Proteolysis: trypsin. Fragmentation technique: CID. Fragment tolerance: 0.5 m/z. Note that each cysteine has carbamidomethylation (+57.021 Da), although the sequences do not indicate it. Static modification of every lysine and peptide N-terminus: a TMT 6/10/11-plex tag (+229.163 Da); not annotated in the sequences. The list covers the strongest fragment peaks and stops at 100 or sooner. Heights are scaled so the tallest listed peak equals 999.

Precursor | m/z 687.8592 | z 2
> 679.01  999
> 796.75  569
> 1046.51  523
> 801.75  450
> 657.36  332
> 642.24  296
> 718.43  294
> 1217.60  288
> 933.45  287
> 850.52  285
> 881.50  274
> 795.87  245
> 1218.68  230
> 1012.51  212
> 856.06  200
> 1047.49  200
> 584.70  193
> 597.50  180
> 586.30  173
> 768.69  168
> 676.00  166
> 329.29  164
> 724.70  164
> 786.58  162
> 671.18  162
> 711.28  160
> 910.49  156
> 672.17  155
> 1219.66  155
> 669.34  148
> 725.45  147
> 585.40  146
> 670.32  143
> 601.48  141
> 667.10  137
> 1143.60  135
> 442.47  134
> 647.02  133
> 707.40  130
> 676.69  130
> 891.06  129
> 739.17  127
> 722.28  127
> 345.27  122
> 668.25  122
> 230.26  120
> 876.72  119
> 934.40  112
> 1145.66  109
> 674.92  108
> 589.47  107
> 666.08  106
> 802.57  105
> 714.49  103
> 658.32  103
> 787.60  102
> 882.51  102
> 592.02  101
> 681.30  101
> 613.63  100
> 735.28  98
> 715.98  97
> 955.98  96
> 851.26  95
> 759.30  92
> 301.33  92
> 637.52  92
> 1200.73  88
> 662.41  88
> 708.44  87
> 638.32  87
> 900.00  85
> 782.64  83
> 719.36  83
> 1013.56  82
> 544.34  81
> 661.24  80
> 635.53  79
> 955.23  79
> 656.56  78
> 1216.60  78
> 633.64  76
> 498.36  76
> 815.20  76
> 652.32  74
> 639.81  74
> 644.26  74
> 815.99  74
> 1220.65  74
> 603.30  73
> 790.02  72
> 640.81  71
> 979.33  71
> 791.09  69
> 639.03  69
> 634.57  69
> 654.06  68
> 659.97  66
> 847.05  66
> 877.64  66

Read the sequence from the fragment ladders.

The precursor has m/z 687.8592 and charge 2+, which gives a neutral mass of 1373.704 Da.

y series, read from the C-terminus, beginning at water plus a proton (19.018):
y? 657.36: +638.34 = a gap, not read here
y? 933.45: +276.09 = a gap that could be E + F, or E + M(+15.99), or L/I + Y
y? 1046.51: +113.06 = L/I
Whole peptide (MH+) minus the last y ion: 328.20 = V with the terminal +229.16

Stepping through the b ions from the N-terminus, beginning from a proton (1.007):
b1 329.29: +328.28 = V with the terminal +229.16
b2 442.47: +113.18 = L/I
b3 589.47: +147.00 = F
b4 718.43: +128.96 = E
b5 881.50: +163.07 = Y
b6 1012.51: +131.01 = M
b7 1143.60: +131.09 = M
b8 1200.73: +57.13 = G
From the end of the b ladder to the whole peptide (MH+, less water): 155.97 = R

With a calculated mass of 1373.704 Da, VLFEYMMGR is the matched peptide. Caveat: nothing in these steps tells L from I.

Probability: 99%
Annotated peaks: a1 301.33, b1 329.29, b2 442.47, b3 589.47, y5 657.36, y5 iso1 658.32, parent-H2O++ 679.01, b4 718.43, b4 iso1 719.36, b5 881.50, b5 iso1 882.51, y7 933.45, y7 iso1 934.40, b6 1012.51, b6 iso1 1013.56, y8 1046.51, y8 iso1 1047.49, b7 1143.60, b8 1200.73